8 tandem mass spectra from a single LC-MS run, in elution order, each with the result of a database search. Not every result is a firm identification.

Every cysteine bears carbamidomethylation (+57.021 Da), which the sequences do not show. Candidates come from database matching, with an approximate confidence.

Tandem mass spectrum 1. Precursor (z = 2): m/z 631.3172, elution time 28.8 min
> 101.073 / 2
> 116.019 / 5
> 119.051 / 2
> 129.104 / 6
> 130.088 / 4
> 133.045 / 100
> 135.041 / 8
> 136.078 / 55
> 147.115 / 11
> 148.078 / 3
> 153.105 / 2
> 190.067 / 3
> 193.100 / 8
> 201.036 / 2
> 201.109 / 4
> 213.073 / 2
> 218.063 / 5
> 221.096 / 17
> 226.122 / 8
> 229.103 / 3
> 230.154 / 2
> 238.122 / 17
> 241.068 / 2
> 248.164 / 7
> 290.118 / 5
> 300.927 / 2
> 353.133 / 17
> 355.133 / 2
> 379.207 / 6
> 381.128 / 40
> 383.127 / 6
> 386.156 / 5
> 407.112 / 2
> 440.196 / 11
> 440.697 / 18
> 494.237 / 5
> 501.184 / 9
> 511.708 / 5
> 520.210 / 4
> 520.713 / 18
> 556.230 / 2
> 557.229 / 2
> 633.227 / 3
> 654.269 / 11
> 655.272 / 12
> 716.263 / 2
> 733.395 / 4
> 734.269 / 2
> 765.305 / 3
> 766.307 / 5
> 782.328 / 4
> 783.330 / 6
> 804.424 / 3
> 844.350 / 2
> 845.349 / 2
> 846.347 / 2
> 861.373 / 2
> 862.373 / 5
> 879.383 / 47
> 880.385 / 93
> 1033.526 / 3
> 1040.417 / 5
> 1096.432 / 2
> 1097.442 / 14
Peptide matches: not identified

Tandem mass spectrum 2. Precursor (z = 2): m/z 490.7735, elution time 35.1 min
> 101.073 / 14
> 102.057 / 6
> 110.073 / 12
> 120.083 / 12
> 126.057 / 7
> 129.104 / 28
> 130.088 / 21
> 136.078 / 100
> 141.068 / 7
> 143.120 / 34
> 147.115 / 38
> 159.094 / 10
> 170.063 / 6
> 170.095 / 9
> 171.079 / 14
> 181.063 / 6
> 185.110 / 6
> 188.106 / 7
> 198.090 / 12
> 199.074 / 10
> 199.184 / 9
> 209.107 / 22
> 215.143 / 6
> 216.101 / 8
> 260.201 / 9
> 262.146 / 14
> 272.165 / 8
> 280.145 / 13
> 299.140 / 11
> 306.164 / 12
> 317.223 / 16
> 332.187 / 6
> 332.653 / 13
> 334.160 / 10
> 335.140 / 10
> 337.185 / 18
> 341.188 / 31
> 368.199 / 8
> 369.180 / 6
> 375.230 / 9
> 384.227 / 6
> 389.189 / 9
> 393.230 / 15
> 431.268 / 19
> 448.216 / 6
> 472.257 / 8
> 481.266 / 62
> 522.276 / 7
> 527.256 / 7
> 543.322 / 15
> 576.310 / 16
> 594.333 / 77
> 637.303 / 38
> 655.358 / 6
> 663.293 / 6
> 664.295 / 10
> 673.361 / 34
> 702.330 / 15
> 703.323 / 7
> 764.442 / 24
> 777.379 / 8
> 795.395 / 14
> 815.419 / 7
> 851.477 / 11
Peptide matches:
1. QSGIYNGLK at M+1 (prob. 99%)
Backbone bonds with an ion: 7 of 8
Fragment assignments:
mz,ion
136.078,imm Y
594.333,y5
481.266,p-H2O^2
147.115,y1
129.104,y1-H2O
764.442,y7
130.088,y1-NH3
431.268,y4
317.223,y3
702.330,b7-H2O
101.073,a1
198.090,b2-H2O
851.477,y8
335.140,int(YNG)
199.074,b2-NH3
260.201,y2
368.199,b4-H2O
216.101,b2
188.106,a2
815.419,b8-H2O
369.180,b4-NH3

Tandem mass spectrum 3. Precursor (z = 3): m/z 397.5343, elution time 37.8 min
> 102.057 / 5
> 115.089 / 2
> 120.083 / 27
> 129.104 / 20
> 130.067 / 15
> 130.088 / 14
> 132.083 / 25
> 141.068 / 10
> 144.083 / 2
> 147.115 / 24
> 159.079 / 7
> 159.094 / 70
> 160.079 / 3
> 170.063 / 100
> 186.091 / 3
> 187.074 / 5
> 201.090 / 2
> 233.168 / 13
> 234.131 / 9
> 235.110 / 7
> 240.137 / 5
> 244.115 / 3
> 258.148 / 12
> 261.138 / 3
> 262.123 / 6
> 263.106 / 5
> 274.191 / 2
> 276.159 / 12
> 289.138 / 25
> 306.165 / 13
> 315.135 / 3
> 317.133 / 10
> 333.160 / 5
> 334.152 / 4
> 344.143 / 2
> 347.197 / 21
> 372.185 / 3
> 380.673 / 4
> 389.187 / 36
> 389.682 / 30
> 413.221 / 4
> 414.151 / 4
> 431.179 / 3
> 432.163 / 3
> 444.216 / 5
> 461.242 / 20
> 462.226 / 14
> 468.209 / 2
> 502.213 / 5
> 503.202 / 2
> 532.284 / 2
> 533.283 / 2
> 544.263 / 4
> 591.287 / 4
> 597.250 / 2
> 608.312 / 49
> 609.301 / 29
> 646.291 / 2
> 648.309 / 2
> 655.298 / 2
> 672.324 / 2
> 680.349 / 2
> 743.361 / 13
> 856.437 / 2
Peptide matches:
1. ADFIAQMHEK at M+1 (prob. 99%)
Backbone bonds with an ion: 7 of 9
Fragment assignments:
mz,ion
120.083,imm F
147.115,y1
129.104,y1-H2O
130.088,y1-NH3
743.361,y6
276.159,y2
258.148,y2-H2O
159.079,a2
187.074,b2
102.057,imm E
413.221,y3
544.263,y4
372.185,y6^2
672.324,y5
655.298,y5-NH3

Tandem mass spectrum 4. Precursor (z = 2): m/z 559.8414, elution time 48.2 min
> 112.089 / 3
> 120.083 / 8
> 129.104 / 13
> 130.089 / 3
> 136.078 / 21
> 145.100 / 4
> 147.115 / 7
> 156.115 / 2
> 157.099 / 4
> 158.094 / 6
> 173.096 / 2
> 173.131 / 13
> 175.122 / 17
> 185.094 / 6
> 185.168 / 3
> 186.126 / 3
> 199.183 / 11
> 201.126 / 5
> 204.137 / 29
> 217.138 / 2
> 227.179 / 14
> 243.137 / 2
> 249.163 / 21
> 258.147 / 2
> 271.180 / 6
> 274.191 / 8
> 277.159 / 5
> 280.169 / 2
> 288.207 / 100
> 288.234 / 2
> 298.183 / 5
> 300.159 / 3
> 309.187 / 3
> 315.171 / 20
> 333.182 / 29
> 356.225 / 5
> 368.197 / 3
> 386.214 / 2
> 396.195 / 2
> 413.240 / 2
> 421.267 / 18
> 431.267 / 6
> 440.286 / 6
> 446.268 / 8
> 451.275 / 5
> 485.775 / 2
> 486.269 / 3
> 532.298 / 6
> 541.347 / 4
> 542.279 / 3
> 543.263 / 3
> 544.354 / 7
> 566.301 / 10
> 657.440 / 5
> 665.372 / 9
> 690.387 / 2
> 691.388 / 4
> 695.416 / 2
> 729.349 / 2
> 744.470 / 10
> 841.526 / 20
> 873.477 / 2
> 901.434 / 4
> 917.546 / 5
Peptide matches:
1. IYPSIIGQVK at M+1 (prob. 99%)
Backbone bonds with an ion: 6 of 9
Fragment assignments:
mz,ion
249.163,a2
136.078,imm Y
841.526,y8
421.267,y8^2
129.104,y1-H2O
744.470,y7
147.115,y1
544.354,y5
431.267,y4
657.440,y6
277.159,b2
130.089,y1-NH3

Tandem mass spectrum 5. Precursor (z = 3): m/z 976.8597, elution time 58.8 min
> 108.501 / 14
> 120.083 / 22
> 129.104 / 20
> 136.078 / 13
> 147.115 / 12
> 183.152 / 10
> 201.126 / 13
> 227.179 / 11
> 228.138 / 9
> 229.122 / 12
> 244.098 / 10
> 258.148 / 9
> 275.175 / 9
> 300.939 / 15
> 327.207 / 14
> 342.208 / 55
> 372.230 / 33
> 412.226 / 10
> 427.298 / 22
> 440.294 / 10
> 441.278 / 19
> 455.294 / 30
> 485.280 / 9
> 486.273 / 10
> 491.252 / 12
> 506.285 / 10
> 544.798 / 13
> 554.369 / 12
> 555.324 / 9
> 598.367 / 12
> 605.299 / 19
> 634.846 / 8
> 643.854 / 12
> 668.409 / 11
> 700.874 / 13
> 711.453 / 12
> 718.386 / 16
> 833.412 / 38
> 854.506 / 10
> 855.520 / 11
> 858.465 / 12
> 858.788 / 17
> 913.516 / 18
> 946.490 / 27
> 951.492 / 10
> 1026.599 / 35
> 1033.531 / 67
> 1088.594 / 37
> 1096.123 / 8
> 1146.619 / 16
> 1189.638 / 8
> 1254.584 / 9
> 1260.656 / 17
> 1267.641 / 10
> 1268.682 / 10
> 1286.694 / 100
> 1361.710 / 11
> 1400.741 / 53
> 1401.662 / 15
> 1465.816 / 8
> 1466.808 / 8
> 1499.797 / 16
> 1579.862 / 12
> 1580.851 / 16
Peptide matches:
1. LKQDILSDLPSLNETNLSIDLNSEQK at M+1 (prob. 98%)
Backbone bonds with an ion: 16 of 25
Fragment assignments:
mz,ion
1033.531,y9
342.208,int(DIL)
833.412,y7
1026.599,b9
946.490,y8
129.104,y1-H2O
605.299,y5
913.516,b8
1260.656,y11
1146.619,y10
718.386,y6
711.453,b6
147.115,y1
598.367,b5
491.252,y4
1361.710,y12
951.492,y17^2
412.226,int(PSLN)
258.148,y2-NH3
275.175,y2
485.280,b4

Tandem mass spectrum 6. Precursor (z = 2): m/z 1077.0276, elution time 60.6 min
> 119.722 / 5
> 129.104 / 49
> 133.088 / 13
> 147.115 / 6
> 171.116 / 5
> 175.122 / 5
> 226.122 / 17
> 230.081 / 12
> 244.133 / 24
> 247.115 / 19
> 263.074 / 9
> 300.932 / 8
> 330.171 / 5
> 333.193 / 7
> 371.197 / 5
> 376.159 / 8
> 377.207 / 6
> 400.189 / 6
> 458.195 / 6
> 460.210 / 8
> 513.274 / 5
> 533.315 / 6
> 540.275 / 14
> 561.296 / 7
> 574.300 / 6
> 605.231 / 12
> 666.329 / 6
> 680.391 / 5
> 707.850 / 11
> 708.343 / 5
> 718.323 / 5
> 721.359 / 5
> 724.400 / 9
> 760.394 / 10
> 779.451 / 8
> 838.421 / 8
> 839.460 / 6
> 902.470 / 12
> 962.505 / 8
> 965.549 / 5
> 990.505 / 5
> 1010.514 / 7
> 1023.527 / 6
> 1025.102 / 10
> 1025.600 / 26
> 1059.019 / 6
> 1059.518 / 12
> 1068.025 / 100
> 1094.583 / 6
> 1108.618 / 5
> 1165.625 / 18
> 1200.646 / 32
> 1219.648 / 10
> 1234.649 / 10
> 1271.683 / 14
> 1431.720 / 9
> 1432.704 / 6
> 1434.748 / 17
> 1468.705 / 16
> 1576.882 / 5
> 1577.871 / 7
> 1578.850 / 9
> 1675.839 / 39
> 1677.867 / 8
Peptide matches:
1. DNIDM[Oxidation]IYAPIMVAQGELDK at M+1 (prob. 90%)
Backbone bonds with an ion: 10 of 18
Fragment assignments:
mz,ion
1068.025,p-NH3^2
129.104,y1-H2O
1200.646,y11
244.133,y2-H2O
1434.748,y13
1271.683,y12
230.081,b2
605.231,b5
760.394,y7
376.159,int(IDM[Oxidation])
561.296,y5
1010.514,y18-NH3^2
458.195,b4
147.115,y1
990.505,y9
718.323,b6

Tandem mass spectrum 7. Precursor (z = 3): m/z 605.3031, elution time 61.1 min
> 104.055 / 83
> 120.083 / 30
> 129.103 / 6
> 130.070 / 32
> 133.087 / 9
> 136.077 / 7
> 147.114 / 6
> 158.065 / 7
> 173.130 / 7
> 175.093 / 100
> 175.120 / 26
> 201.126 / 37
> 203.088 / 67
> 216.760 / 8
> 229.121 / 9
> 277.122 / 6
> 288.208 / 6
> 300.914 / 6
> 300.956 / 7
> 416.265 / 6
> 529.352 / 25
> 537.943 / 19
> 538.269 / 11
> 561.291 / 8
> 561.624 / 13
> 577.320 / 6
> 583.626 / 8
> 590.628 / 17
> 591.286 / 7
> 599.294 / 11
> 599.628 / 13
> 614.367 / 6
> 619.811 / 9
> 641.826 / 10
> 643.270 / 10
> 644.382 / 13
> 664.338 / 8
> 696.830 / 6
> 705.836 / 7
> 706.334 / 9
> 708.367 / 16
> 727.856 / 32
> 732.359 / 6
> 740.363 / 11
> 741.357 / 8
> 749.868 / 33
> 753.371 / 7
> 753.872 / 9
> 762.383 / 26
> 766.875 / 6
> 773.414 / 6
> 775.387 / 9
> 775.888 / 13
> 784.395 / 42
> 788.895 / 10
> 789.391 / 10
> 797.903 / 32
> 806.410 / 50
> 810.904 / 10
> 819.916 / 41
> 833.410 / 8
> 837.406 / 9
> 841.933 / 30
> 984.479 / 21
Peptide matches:
1. MALGDLTTVTEDLQIR with a calcium ion in place of two protons (+37.947 Da); the site is not settled (prob. 90%)
Fragment assignments:
mz,ion
175.093,a2
104.055,imm M
203.088,b2
806.410,y14^2
201.126,int(TV)
749.868,y13^2
797.903,y14-NH3^2
841.933,y15^2
175.120,y1
529.352,y4
537.943,y14^3
644.382,y5
599.628,p-NH3^3
561.624,y15^3
599.294,p-H2O^3
229.121,int(DL)
833.410,y15-NH3^2
741.357,y13-NH3^2
173.130,int(TV-CO)
416.265,y3
288.208,y2

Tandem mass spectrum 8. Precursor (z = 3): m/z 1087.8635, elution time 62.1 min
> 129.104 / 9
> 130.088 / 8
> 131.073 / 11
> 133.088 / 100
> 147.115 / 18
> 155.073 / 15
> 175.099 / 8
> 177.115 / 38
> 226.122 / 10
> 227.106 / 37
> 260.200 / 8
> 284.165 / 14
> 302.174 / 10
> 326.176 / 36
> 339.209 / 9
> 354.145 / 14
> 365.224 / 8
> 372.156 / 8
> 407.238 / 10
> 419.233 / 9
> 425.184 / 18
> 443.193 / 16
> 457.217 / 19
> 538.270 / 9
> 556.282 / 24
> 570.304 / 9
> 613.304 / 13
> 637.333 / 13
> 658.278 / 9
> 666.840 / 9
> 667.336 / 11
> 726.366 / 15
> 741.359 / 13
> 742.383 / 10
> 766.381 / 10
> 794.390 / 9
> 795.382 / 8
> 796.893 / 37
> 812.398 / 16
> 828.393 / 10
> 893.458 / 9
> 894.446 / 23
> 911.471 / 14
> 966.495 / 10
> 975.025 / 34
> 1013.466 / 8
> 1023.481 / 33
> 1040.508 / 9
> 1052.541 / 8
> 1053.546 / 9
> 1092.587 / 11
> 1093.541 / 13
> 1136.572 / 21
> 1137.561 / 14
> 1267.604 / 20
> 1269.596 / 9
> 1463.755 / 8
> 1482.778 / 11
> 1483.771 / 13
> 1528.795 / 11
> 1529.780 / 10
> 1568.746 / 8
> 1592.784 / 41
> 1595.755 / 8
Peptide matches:
1. ENQALGQAVENAEVDVPEVMIEQETEM[Oxidation]LK at M+2 (prob. 75%)
2. ENQALGQAVEN[Deamidated]AEVDVPEVMIEQETEM[Oxidation]LK at M+1 (prob. 20%)
Fragment assignments for the first candidate:
mz,ion
1592.784,y13
796.893,y13^2
227.106,int(PE)
326.176,int(VPE)
1023.481,y8
556.282,b5
894.446,b9-NH3
1136.572,y9
1267.604,y10
457.217,int(PEVM)
425.184,b4-H2O
147.115,y1
443.193,b4
812.398,b8
911.471,b9
354.145,b3-H2O
741.359,b7
613.304,b6
637.333,y5
766.381,y6
407.238,y3
1040.508,b10
129.104,y1-H2O
570.304,int(PEVMI)
893.458,b9-H2O
538.270,b5-H2O
794.390,b8-H2O
372.156,b3
130.088,y1-NH3
260.200,y2
795.382,b8-NH3
1568.746,b15

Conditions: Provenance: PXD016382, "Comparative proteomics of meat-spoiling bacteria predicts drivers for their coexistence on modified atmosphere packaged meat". Experimental condition: material: bacterial cells; medium: meat simulation medium; time: exponential growth phase. Proteolysis: trypsin. Run on Q Exactive HF-X, fragmented with HCD.